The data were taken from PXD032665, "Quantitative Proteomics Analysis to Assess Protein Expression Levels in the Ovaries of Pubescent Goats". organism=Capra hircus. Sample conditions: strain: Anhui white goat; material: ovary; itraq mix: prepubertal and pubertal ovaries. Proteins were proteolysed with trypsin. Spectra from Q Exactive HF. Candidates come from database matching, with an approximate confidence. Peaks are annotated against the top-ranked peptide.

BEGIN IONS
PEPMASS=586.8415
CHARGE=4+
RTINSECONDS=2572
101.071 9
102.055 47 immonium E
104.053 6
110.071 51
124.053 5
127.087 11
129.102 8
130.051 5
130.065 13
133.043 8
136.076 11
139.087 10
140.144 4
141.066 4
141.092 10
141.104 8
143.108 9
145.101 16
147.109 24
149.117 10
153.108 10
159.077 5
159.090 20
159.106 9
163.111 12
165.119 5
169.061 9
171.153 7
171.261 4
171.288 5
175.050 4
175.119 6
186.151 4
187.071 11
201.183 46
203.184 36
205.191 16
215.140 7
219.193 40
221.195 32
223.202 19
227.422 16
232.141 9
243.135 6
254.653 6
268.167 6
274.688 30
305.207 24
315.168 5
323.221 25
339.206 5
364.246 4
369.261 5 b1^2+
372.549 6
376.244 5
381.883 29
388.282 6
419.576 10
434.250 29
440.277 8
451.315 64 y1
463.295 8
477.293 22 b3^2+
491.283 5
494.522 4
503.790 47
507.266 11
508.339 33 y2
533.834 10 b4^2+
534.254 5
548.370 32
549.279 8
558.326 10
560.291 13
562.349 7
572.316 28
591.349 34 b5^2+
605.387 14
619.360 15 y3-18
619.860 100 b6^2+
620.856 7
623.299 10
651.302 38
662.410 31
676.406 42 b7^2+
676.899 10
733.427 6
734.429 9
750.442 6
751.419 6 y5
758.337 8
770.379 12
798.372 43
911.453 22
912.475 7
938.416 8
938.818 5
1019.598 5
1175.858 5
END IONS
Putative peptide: [iTRAQ8plex]-K[iTRAQ8plex]SELDGLLEGGEGK[iTRAQ8plex]
Assignment confidence: very strong
Close rivals: none
Mods: an iTRAQ 8-plex tag on the N-terminus, an iTRAQ 8-plex tag on K1 and an iTRAQ 8-plex tag on K14
Explained intensity: 24%
Observed mass: 2343.337 Da